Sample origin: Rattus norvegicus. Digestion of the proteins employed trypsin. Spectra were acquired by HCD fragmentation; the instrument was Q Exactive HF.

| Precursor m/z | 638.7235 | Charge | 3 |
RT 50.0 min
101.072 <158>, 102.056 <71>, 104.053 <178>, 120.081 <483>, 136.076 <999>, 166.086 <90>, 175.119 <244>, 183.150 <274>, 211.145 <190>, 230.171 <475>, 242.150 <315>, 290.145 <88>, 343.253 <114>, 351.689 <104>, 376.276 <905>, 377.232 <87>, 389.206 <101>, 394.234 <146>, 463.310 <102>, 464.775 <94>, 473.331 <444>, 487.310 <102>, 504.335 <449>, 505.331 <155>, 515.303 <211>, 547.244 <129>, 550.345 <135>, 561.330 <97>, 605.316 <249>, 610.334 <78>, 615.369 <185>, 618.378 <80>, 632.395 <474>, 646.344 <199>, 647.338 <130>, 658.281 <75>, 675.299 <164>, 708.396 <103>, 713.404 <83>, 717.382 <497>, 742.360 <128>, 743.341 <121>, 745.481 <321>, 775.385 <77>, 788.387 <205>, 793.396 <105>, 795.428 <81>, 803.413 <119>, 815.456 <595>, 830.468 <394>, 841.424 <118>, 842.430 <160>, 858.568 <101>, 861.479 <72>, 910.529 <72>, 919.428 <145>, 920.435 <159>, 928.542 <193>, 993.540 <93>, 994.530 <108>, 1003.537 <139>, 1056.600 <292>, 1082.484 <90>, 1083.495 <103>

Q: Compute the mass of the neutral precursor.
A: 1913.149 Da, calculated as (m/z − 1.00728) × 3.

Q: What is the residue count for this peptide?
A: Residue count: 12.

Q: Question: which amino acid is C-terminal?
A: Residue: lysine (K).

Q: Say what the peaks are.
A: 376.276: y1+, 504.335: y2+, 632.395: y3+, 745.481: y4+, 858.568: y5+, 605.316: b3+, 815.456: b5+, 928.542: b6+, 1056.600: b7+, 487.310: y2-NH3+, 615.369: y3-NH3+, 910.529: b6-H2O+, 101.072: immonium Q, 102.056: immonium E, 104.053: immonium M, 230.171: intact tag

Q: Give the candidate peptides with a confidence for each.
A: (tmt)-VM(ox)EPILQILQQK(tmt) - 99%
Probable co-eluting peptide: (tmt)-AVDMALYMLQQEDR, charge 3, m/z 637.99; its peaks: 175.119: y1+, 290.145: y2+, 515.303: b3+, 646.344: b4+, 717.382: b5+, 788.387: y6+, 830.468: b6+, 919.428: y7+